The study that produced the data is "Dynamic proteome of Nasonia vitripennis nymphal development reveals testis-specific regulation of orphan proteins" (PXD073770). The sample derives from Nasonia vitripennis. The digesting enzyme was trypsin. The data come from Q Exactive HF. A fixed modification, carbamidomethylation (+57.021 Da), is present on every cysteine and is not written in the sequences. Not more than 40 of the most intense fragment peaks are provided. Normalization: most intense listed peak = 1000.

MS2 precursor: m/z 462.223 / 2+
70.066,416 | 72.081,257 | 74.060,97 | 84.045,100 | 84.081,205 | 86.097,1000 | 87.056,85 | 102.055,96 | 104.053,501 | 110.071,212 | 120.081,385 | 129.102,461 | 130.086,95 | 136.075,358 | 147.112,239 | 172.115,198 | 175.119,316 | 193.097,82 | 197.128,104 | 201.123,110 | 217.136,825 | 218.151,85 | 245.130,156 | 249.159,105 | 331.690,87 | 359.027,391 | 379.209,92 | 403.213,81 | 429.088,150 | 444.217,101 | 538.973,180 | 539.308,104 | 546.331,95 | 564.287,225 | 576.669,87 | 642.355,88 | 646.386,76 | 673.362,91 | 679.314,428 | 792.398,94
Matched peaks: y1 175.119, y3 379.209, y5 564.287, y6 679.314, y7 792.398, b2 245.130, a2 217.136, immonium L/I 86.097, immonium N 87.056, immonium M 104.053, immonium F 120.081
Plausible peptides:
#1 MLDNAGFR	firm, 99%
Order taken from the database: N4-A5, G6-F7